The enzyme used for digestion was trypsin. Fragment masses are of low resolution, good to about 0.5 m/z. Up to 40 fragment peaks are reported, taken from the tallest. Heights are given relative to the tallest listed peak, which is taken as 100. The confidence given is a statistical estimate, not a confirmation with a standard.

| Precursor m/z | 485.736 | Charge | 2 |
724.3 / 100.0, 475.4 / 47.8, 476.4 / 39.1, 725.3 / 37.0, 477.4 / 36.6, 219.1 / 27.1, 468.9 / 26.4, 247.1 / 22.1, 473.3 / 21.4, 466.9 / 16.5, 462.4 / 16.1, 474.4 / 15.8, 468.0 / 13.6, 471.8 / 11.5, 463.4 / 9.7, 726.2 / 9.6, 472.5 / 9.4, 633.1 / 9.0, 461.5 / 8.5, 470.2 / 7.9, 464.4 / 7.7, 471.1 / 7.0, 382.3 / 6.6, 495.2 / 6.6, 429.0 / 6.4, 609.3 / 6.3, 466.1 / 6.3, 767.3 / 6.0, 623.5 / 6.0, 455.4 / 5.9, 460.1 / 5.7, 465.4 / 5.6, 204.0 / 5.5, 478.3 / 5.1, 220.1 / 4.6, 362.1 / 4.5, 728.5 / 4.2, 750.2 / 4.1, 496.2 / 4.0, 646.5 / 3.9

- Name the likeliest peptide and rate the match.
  {"FVDNYQGK": "good"}

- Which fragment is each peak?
  204.0 y2 | 219.1 a2 | 247.1 b2 | 362.1 b3 | 495.2 y4 | 609.3 y5 | 724.3 y6 | 725.3 y6+i | 750.2 b6-NH3 | 767.3 b6